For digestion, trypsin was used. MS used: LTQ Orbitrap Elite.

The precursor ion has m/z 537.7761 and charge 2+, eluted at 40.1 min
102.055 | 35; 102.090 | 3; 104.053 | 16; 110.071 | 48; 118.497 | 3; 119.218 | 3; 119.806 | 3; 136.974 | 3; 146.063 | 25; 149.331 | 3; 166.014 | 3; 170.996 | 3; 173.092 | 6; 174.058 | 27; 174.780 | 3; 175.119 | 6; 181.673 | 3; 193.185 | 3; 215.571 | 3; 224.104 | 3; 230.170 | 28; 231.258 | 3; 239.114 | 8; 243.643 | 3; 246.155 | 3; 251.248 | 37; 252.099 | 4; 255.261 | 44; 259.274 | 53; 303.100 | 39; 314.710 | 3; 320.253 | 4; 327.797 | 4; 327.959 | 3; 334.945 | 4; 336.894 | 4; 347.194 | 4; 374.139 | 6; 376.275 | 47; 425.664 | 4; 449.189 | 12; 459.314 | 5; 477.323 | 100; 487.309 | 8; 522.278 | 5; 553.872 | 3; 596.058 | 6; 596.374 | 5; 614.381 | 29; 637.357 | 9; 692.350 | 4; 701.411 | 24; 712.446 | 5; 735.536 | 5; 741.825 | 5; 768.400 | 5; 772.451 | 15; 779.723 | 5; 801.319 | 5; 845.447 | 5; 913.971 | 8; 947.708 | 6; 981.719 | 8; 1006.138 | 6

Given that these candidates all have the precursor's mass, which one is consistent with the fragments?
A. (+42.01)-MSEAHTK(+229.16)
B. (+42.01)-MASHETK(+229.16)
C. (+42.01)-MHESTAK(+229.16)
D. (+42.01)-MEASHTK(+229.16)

Which one? D, (+42.01)-MEASHTK(+229.16). A count of matched b and y ions gives 4 for A, 3 for B, 2 for C and 8 for D.

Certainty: high
Labelled peaks: 477.32 [y2]; 110.07 [imm H]; 376.28 [y1]; 303.10 [b2]; 102.06 [imm E]; 614.38 [y3]; 230.17 [tag ion]; 174.06 [b1]; 146.06 [a1]; 701.41 [y4]; 104.05 [imm M]; 772.45 [y5]; 239.11 [int. HT]; 374.14 [b3]; 459.31 [y2-H2O]; 596.37 [y3-H2O]